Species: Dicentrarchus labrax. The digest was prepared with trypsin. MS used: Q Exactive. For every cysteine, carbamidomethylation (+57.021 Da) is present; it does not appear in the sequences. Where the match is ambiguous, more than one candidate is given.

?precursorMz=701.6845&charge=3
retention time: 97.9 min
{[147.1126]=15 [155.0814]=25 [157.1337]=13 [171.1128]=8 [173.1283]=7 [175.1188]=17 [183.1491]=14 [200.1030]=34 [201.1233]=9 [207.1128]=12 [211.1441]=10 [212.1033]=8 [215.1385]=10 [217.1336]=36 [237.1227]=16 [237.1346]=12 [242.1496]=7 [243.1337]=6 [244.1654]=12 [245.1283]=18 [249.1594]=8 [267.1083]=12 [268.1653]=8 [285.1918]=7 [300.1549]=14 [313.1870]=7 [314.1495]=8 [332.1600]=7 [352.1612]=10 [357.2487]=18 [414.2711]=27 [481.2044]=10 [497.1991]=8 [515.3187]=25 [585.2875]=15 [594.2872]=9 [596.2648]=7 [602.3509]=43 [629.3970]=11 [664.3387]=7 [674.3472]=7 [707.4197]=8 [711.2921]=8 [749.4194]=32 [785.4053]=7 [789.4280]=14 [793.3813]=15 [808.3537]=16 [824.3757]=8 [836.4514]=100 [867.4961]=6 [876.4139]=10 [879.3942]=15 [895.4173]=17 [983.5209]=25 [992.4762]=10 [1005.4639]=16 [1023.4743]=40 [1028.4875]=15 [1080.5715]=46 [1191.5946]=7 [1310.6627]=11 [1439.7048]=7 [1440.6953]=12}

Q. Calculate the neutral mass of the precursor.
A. Applying (m/z − 1.00728) × 3 yields 2102.032 Da.

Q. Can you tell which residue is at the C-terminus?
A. That is lysine (K).

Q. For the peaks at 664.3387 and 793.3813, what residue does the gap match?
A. The observed gap, 129.0426, agrees with the residue mass of glutamate (E), 129.0426.

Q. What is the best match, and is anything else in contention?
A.
1. GAALDVHETEPFSFSTGPLK - near certain

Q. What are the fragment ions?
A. y1 at 147.11 | internal-GP at 155.08 | internal-PL-CO at 183.15 | b3 at 200.10 | internal-PL at 211.14 | internal-PF-CO at 217.13 | internal-VH at 237.13 | internal-PF at 245.13 | y5-H2O 2+ at 249.16 | internal-HE at 267.11 | internal-GPL at 268.17 | a4 at 285.19 | internal-ALD at 300.15 | b4 at 313.19 | internal-PFS-H2O at 314.15 | internal-PFS at 332.16 | internal-DVH at 352.16 | y3 at 357.25 | y4 at 414.27 | internal-DVHE at 481.20 | internal-HETE at 497.20 | y5 at 515.32 | y6 at 602.35 | b7 at 664.34 | y7 at 749.42 | b8 at 793.38 | y8 at 836.45 | b9-H2O at 876.41 | y9 at 983.52 | b10-H2O at 1005.46 | b10 at 1023.47 | y10 at 1080.57 | y11-H2O at 1191.59 | y12 at 1310.66 | y13 at 1439.70

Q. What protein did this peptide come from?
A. C-terminal-binding protein 1 (LOC127375152, A0A8C4FCI4), residues 377 to 396.